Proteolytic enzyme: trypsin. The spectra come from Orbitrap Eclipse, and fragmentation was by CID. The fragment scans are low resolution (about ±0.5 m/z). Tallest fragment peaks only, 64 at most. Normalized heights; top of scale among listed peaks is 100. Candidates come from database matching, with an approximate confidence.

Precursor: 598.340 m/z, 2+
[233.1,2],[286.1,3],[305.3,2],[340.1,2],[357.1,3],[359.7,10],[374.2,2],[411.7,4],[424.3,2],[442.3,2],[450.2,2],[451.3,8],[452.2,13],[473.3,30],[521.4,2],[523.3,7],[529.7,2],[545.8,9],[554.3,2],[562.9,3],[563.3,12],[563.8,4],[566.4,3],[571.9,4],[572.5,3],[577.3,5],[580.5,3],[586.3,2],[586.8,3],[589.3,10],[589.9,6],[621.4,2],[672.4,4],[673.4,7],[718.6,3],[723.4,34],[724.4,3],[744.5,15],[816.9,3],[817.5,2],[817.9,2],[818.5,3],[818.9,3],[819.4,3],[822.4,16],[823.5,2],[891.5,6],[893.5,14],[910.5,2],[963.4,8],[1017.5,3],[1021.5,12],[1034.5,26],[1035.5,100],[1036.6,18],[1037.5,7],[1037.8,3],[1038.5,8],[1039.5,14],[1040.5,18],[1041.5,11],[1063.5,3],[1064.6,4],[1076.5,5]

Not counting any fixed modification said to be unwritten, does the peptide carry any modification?
Yes. Modification list: a TMTpro tag on the N-terminus.

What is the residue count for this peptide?
Number of residues: 8.

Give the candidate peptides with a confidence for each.
#1 (tmtpro)-FAAEVAQR	99%

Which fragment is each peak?
- 723.4: b4
- 473.3: y4
- 822.4: b5
- 744.5: y7
- 893.5: b6
- 452.2: b1
- 1021.5: b7
- 589.3: prec-H2O(2+)
- 523.3: b2
- 673.4: y6
- 724.4: b4 isotope
- 357.1: y3-NH3
- 566.4: a3
- 286.1: y2-NH3
- 424.3: a1
- 374.2: y3
- 823.5: b5 isotope